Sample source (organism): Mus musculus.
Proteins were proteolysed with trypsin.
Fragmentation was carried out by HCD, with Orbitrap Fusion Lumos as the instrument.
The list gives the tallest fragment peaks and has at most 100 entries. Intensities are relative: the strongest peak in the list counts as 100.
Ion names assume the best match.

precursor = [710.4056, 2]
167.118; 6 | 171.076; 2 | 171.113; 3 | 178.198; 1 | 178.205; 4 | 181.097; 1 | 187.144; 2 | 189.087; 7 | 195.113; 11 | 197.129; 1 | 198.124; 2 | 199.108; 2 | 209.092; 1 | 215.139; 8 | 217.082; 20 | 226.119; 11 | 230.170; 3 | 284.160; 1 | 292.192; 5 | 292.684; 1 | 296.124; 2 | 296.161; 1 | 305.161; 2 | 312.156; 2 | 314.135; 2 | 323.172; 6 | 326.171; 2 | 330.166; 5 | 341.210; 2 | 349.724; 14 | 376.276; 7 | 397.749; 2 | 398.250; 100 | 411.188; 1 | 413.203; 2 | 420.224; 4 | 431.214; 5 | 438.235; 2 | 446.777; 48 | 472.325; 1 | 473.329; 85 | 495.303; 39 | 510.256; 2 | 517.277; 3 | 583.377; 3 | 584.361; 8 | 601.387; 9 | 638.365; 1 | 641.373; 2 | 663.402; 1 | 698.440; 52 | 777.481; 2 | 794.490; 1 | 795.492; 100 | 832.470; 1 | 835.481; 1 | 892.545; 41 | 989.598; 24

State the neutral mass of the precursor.
(m/z − 1.00728) × 2 = 1418.797 Da.

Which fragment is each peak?
PP-CO internal 167.118 | TP-CO internal 171.113 | TP-H2O internal 181.097 | IT-CO internal 187.144 | a2+ 189.087 | PP internal 195.113 | IT-H2O internal 197.129 | PQ-CO internal 198.124 | TP internal 199.108 | IT internal 215.139 | b2+ 217.082 | PQ internal 226.119 | cleaved tag 230.170 | TPP internal 296.161 | b3-H2O+ 312.156 | PPQ internal 323.172 | b3+ 330.166 | y1+ 376.276 | y5++ 398.250 | b4-H2O+ 413.203 | PPPQ internal 420.224 | b4+ 431.214 | y6++ 446.777 | y2+ 473.329 | y7++ 495.303 | b5-H2O+ 510.256 | PPPPQ internal 517.277 | y3-H2O+ 583.377 | y3-NH3+ 584.361 | y3+ 601.387 | y4+ 698.440 | y5+ 795.492 | y6+ 892.545 | y7+ 989.598

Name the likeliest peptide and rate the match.
1) SEITPPPPQPK(+229.16), 0.99

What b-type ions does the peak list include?
b2, b3 and b4.

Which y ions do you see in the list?
y1, y2, y3, y4, y5, y6 and y7.